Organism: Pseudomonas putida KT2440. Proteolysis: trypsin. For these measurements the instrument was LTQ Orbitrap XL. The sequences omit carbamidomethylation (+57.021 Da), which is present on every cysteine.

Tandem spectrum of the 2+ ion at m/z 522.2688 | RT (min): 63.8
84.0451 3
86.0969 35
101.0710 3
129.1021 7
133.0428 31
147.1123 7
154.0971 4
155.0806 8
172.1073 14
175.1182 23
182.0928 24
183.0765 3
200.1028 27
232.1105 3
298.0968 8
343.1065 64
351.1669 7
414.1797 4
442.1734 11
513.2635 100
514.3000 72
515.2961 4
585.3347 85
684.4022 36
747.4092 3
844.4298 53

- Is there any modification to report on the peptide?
  None to report.

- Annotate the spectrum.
  175.12,y1 +R
514.30,y4 +PLE
585.33,y5 +A
684.40,y6 +V
844.43,y7 +C
200.10,b2 +QA
182.09,b2-H2O
183.08,b2-NH3
343.11,b3-NH3
442.17,b4-NH3
101.07,a1
172.11,a2
513.26,prec-H2O^2+
84.05,immonium E-H2O
86.10,immonium L/I
133.04,immonium C(cam)

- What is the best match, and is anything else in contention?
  {"QACVAPLER": 0.99}